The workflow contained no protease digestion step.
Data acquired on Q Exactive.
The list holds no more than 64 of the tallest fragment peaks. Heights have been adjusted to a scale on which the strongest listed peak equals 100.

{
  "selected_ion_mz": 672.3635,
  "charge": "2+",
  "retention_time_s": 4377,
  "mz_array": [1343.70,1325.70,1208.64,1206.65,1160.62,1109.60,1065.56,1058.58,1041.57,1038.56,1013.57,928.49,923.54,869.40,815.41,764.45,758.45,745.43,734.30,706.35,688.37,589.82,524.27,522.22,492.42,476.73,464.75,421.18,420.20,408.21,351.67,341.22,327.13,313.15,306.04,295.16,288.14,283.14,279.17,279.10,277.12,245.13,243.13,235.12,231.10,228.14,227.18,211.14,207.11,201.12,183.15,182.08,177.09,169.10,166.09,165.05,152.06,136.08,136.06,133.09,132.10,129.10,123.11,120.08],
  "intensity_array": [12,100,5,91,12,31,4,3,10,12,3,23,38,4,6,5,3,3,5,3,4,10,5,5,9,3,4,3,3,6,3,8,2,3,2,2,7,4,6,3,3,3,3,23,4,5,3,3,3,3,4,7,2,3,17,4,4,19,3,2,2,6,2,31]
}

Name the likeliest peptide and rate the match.
HPADFRDIILF [very strong, 99%]

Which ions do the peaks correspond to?
m/z 166.09: y1
m/z 279.17: y2
m/z 923.54: y7
m/z 1038.56: y8
m/z 1109.60: y9
m/z 1206.65: y10
m/z 235.12: b2
m/z 421.18: b4
m/z 420.20: b7^2
m/z 476.73: b8^2
m/z 1065.56: b9
m/z 589.82: b10^2
m/z 758.45: y6-H2O
m/z 288.14: b3-H2O
m/z 706.35: b6-H2O
m/z 524.27: b9-H2O^2
m/z 1160.62: b10-H2O
m/z 1343.70: precursor
m/z 169.10: int PA
m/z 227.18: int II
m/z 120.08: imm(F)

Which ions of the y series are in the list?
y1, y2, y7, y8, y9 and y10.

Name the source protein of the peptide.
Intermembrane lipid transfer protein VPS13C (VPS13C, Q709C8), residues 2793 to 2803.

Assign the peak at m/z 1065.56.
For m/z 1065.56, the assignment is b9: the first 9 residues (HPADFRDII), charge 1+.